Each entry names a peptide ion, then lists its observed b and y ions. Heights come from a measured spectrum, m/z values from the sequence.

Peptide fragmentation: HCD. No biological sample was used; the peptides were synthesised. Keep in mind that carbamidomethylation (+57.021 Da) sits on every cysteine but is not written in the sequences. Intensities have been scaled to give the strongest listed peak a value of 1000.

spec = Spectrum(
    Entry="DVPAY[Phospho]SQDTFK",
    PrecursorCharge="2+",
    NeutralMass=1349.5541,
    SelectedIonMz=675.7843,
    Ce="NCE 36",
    mz_values=np.array([147.113, 215.103, 294.181, 312.155, 395.229, 510.256, 520.210, 568.737, 638.314, 725.346, 968.376, 1039.413, 1136.466]),
    intensity_values=np.array([470, 160, 270, 20, 300, 170, 20, 1000, 50, 190, 300, 470, 170]),
    annotation=["y_1", "b_2", "y_2", "b_3", "y_3", "y_4", "y_8++", "y_9++", "y_5", "y_6", "y_7", "y_8", "y_9"]
)

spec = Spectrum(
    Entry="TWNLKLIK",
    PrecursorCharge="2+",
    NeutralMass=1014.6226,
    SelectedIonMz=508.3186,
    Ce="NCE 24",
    mz_values=np.array([147.113, 260.197, 288.134, 364.755, 373.281, 402.177, 457.795, 501.376, 515.261, 614.460, 643.356, 728.503, 756.440, 869.524, 914.582]),
    intensity_values=np.array([210, 60, 450, 30, 70, 80, 210, 70, 50, 120, 10, 1000, 130, 190, 40]),
    annotation=["y_1", "y_2", "b_2", "y_6++", "y_3", "b_3", "y_7++", "y_4", "b_4", "y_5", "b_5", "y_6", "b_6", "b_7", "y_7"]
)

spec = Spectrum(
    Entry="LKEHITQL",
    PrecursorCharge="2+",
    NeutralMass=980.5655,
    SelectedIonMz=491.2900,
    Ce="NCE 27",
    mz_values=np.array([132.102, 242.186, 260.160, 311.190, 361.208, 361.713, 371.229, 425.743, 434.748, 508.288, 611.351, 621.372, 722.420, 740.394, 850.478, 868.489]),
    intensity_values=np.array([420, 140, 310, 20, 260, 110, 50, 1000, 270, 240, 70, 440, 410, 270, 290, 230]),
    annotation=["y_1", "b_2", "y_2", "b_5++", "y_3", "b_6++", "b_3", "b_7++", "y_7++", "b_4", "y_5", "b_5", "b_6", "y_6", "b_7", "y_7"]
)

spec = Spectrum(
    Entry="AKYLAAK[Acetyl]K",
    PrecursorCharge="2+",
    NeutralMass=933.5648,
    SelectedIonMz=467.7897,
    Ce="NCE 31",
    mz_values=np.array([147.113, 200.139, 317.218, 363.203, 388.255, 432.271, 459.293, 476.287, 547.324, 572.377, 618.361, 735.440]),
    intensity_values=np.array([240, 440, 440, 200, 350, 160, 560, 60, 30, 540, 10, 1000]),
    annotation=["y_1", "b_2", "y_2", "b_3", "y_3", "y_7++", "y_4", "b_4", "b_5", "y_5", "b_6", "y_6"]
)

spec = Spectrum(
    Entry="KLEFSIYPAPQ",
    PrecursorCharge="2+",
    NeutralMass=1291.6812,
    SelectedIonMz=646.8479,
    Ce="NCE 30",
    mz_values=np.array([147.076, 244.129, 315.166, 412.219, 518.297, 575.282, 605.329, 718.413, 881.477, 1049.567]),
    intensity_values=np.array([200, 1000, 30, 70, 10, 40, 10, 70, 100, 210]),
    annotation=["y_1", "y_2", "y_3", "y_4", "b_4", "y_5", "b_5", "b_6", "b_7", "b_9"]
)

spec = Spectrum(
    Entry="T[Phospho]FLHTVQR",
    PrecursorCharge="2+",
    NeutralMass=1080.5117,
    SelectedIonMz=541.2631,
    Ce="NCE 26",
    mz_values=np.array([175.119, 303.178, 320.680, 329.090, 377.222, 402.246, 442.174, 450.756, 503.294, 579.233, 640.353, 753.437, 900.505]),
    intensity_values=np.array([80, 40, 460, 20, 190, 80, 30, 120, 280, 10, 1000, 110, 70]),
    annotation=["y_1", "y_2", "y_5++", "b_2", "y_6++", "y_3", "b_3", "y_7++", "y_4", "b_4", "y_5", "y_6", "y_7"]
)

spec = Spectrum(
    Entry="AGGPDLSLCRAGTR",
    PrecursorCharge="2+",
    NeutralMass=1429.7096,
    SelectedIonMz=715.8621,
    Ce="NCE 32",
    mz_values=np.array([175.119, 186.087, 276.167, 333.188, 398.167, 404.225, 460.740, 511.251, 517.282, 598.283, 623.322, 651.833, 680.344, 920.473, 1027.499, 1155.557, 1256.605]),
    intensity_values=np.array([130, 20, 10, 30, 50, 60, 30, 30, 1000, 10, 60, 100, 50, 20, 30, 20, 50]),
    annotation=["y_1", "b_3", "y_2", "y_3", "b_5", "y_4", "y_8++", "b_6", "y_9++", "b_7", "y_11++", "y_12++", "y_13++", "y_8", "b_10", "b_12", "b_13"]
)

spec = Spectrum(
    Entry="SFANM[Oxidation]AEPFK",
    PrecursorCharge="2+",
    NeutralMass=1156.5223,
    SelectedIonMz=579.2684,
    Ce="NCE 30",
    mz_values=np.array([147.113, 235.108, 294.181, 306.145, 369.678, 391.234, 420.188, 426.700, 462.218, 520.277, 535.752, 567.223, 591.314, 738.349, 767.303, 852.392, 923.429]),
    intensity_values=np.array([200, 750, 90, 140, 50, 920, 10, 100, 110, 150, 80, 40, 290, 210, 40, 460, 1000]),
    annotation=["y_1", "b_2", "y_2", "b_3", "y_6++", "y_3", "b_4", "y_7++", "y_8++", "y_4", "y_9++", "b_5", "y_5", "y_6", "b_7", "y_7", "y_8"]
)

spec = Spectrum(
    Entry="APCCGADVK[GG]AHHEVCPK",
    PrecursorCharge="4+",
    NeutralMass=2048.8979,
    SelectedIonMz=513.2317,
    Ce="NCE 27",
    mz_values=np.array([147.113, 169.097, 244.166, 329.128, 385.187, 404.196, 407.205, 440.228, 453.716, 473.540, 478.570, 489.158, 489.235, 502.249, 503.265, 516.554, 521.256, 537.229, 546.180, 574.600, 602.920, 610.304, 617.217, 627.943, 632.307, 641.277, 659.838, 660.294, 717.351, 732.244, 752.870, 769.366, 781.381, 831.312, 861.396, 906.425, 941.411, 977.462]),
    intensity_values=np.array([40, 70, 110, 50, 260, 40, 80, 370, 120, 30, 200, 50, 430, 70, 80, 30, 70, 20, 370, 130, 40, 1000, 170, 620, 140, 140, 360, 820, 660, 440, 70, 130, 180, 50, 110, 50, 40, 30]),
    annotation=["y_1", "b_2", "y_2", "b_3", "y_6++", "y_3", "y_9+++", "y_10+++", "y_7++", "b_12+++", "y_11+++", "b_4", "y_8++", "y_12+++", "y_4", "b_13+++", "y_13+++", "b_9++", "b_5", "y_14+++", "b_15+++", "y_9++", "b_6", "y_15+++", "y_5", "b_11++", "y_10++", "y_16+++", "y_11++", "b_7", "y_12++", "y_6", "y_13++", "b_8", "y_14++", "y_7", "y_15++", "y_8"]
)

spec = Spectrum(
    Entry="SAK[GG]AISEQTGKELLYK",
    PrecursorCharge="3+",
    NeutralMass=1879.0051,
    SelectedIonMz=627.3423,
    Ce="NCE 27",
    mz_values=np.array([147.113, 159.076, 310.176, 401.214, 423.260, 425.755, 472.251, 476.279, 536.344, 540.308, 585.336, 604.830, 648.346, 665.387, 672.367, 672.841, 704.888, 729.383, 740.406, 785.925, 793.482, 801.410, 850.503, 861.475, 867.457, 896.994, 929.469, 951.551, 1079.609, 1208.652, 1295.684]),
    intensity_values=np.array([90, 110, 110, 400, 30, 20, 100, 20, 30, 60, 60, 50, 380, 30, 20, 20, 390, 50, 1000, 20, 10, 30, 80, 380, 10, 10, 10, 90, 30, 20, 40]),
    annotation=["y_1", "b_2", "y_2", "b_3", "y_3", "y_7++", "b_4", "y_8++", "y_4", "y_9++", "b_5", "y_10++", "y_11++", "y_5", "b_6", "b_12++", "y_12++", "b_13++", "y_13++", "b_14++", "y_6", "b_7", "y_7", "y_14++", "b_15++", "y_15++", "b_8", "y_8", "y_9", "y_10", "y_11"]
)

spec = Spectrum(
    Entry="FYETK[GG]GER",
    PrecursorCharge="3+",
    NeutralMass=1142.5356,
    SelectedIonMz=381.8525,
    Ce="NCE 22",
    mz_values=np.array([175.119, 302.164, 304.162, 311.139, 352.688, 361.183, 417.209, 440.182, 498.741, 541.229, 603.321, 704.369, 833.411]),
    intensity_values=np.array([110, 160, 80, 370, 330, 1000, 260, 130, 620, 70, 110, 240, 40]),
    annotation=["y_1", "y_4++", "y_2", "b_2", "y_5++", "y_3", "y_6++", "b_3", "y_7++", "b_4", "y_4", "y_5", "y_6"]
)